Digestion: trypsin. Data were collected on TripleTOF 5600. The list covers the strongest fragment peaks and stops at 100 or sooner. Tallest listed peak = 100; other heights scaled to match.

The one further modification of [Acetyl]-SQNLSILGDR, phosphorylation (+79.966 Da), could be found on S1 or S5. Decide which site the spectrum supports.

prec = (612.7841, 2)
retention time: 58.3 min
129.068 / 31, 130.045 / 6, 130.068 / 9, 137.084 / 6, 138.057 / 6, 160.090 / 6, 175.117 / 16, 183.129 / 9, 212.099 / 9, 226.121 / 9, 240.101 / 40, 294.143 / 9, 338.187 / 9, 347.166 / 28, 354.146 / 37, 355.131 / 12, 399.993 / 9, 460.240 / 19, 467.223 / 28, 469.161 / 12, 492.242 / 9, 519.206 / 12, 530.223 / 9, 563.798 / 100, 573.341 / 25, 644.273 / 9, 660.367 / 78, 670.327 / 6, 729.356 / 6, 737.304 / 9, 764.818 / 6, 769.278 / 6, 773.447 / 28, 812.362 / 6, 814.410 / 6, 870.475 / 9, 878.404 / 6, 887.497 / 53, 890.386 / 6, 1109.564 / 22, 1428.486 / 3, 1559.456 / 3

The site turns out to be S1: [Acetyl]-S[Phospho]QNLSILGDR. When tested against y6 at 660.367, y7 at 773.447 and y8 at 887.497, the placement at S1 holds and the placement at S5 does not.

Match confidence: secure
Fragment annotation:
175.117 → y1
347.166 → y3
573.341 → y5
660.367 → y6
773.447 → y7
887.497 → y8
878.404 → b7
870.475 → y8-NH3
240.101 → b2-H3PO4
354.146 → b3-H3PO4
467.223 → b4-H3PO4
563.798 → p-H3PO4++